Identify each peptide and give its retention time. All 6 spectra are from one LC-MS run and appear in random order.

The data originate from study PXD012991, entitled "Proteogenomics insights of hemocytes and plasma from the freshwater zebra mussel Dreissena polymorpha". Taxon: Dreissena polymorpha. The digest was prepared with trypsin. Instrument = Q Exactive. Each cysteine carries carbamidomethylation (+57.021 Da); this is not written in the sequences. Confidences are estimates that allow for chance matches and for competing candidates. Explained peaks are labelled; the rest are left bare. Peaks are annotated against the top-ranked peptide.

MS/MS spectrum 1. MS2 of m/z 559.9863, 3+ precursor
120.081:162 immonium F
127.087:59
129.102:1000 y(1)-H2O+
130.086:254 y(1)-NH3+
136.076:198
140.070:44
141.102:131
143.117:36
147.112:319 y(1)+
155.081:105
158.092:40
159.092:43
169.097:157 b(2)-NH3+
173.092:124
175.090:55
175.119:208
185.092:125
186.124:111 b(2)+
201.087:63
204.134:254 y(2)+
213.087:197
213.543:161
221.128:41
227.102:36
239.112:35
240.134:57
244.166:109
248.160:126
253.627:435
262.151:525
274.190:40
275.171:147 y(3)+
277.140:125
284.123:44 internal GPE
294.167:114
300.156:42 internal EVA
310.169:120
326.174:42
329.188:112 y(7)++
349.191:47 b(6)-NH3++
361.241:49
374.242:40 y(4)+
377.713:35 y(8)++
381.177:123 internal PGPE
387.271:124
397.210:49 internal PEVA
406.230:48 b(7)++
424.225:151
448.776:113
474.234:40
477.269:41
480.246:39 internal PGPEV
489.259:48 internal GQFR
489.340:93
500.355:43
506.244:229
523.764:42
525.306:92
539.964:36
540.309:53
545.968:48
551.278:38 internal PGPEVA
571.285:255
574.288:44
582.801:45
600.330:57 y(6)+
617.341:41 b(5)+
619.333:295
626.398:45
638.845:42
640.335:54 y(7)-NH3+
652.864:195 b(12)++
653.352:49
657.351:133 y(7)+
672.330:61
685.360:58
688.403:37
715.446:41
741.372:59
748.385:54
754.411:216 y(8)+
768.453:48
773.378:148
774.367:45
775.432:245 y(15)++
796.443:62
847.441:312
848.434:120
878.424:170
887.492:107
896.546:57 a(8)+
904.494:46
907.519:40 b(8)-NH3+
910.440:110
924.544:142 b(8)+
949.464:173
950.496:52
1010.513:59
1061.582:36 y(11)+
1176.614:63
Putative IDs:
- KGQFRPPLPGPEVAGK	99%
Elution time: 38.8 minutes

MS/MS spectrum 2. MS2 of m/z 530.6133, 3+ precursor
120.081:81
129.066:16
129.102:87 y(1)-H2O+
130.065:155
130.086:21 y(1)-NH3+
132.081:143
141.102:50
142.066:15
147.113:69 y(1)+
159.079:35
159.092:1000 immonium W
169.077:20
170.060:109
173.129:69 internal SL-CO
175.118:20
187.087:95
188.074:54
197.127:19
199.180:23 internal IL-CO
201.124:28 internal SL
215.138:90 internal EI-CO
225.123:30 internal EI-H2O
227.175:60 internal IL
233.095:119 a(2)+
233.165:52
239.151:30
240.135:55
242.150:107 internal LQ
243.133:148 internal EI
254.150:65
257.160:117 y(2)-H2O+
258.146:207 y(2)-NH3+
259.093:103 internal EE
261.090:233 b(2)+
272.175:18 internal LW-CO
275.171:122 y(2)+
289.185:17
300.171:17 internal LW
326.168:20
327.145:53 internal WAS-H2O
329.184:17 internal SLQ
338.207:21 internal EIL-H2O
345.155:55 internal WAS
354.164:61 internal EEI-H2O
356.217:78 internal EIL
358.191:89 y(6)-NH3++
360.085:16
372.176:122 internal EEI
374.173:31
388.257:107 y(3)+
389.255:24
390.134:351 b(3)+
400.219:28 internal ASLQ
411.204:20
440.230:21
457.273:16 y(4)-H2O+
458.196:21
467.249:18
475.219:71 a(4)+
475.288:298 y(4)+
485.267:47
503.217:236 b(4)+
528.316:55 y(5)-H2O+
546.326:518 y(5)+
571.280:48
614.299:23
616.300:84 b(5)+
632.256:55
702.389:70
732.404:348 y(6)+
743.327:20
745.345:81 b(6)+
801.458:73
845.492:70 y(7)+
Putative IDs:
- MEEILELWASLQK	99%
Elution time: 86.6 minutes

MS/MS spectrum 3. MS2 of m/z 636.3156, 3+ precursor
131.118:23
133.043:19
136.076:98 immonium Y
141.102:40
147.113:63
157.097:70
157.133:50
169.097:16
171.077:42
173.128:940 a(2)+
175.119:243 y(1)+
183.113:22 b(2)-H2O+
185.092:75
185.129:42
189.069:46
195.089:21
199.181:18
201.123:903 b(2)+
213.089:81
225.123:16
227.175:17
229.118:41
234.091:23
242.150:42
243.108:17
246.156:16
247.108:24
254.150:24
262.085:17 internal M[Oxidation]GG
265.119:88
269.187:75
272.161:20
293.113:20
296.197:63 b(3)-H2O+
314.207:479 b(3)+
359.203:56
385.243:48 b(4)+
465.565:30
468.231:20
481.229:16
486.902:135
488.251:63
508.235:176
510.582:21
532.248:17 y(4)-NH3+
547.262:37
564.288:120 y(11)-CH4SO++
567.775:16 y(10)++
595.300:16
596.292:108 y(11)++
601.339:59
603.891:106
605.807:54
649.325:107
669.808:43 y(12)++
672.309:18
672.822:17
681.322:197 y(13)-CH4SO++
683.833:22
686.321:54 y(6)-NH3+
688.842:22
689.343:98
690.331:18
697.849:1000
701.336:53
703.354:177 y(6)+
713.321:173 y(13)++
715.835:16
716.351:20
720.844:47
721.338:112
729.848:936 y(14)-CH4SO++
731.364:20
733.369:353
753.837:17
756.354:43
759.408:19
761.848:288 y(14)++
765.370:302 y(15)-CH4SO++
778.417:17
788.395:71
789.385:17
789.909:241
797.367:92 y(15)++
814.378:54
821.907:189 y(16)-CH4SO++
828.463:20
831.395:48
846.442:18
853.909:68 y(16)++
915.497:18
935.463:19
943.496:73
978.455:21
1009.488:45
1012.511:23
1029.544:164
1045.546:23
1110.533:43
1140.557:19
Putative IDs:
- SLLAPSM[Oxidation]GGAM[Oxidation]RPGPYNR	99%
Elution time: 37.1 minutes

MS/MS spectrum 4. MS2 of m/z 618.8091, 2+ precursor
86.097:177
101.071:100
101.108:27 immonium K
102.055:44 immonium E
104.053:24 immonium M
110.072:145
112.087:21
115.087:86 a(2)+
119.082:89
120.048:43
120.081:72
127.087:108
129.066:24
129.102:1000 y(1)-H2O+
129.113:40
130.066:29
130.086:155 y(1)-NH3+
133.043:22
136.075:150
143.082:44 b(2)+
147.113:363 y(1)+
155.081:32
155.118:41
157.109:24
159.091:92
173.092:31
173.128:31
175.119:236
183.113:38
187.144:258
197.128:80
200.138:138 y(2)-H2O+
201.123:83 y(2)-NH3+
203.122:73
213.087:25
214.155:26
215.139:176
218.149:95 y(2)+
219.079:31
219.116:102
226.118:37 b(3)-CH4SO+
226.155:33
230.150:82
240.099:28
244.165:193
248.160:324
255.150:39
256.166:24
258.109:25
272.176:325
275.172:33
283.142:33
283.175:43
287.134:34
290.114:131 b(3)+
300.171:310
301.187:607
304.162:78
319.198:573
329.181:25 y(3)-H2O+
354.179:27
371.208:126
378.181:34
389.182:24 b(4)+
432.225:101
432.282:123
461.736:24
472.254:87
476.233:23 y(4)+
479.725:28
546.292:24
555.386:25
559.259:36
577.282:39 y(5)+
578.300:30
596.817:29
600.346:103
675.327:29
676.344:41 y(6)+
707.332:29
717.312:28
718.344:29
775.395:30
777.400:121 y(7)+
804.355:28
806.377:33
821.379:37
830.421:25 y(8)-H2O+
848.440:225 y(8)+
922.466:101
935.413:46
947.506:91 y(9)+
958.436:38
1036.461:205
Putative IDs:
- AAM[Oxidation]VATVTEEAK	99%
Elution time: 27.6 minutes

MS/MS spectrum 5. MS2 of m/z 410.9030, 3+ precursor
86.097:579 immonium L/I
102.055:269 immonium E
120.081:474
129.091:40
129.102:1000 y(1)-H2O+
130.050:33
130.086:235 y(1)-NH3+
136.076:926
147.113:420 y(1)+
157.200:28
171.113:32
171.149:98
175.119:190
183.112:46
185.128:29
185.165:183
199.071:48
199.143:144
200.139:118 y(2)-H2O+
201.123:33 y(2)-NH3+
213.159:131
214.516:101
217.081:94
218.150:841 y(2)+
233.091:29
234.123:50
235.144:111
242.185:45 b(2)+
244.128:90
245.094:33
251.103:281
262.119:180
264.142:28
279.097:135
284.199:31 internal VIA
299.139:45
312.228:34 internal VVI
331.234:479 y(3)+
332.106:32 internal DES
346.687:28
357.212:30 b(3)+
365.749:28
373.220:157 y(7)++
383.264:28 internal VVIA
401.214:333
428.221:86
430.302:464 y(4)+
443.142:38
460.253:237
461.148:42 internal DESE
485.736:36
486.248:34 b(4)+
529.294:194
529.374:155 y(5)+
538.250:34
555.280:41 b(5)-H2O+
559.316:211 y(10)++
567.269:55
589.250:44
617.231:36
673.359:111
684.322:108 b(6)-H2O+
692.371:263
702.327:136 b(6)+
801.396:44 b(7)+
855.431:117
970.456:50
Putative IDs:
- LKDESEVVIAK	99%
Likely co-fragmented peptide: VYDYYKPER/3 at m/z 411.54, with y(1)+ 175.119, y(3)+ 401.214, y(5)+ 692.371, y(6)+ 855.431, y(7)+ 970.456
Elution time: 29.6 minutes

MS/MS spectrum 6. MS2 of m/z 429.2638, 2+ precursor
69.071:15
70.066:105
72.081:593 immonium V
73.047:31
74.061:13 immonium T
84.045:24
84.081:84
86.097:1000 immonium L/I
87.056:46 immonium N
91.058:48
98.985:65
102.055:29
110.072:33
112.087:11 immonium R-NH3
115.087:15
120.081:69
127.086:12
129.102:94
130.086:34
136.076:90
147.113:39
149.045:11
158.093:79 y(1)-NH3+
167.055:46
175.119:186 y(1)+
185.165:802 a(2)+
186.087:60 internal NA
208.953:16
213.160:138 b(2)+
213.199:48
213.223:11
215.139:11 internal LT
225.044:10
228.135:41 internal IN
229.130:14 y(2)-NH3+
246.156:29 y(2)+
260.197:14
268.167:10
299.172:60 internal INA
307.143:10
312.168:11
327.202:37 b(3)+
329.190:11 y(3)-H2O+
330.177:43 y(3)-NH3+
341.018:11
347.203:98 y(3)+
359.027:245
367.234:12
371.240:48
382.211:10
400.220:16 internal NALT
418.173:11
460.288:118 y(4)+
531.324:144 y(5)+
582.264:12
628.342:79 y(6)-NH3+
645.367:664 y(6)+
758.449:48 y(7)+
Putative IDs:
- VINALTAR	99%
Elution time: 34.4 minutes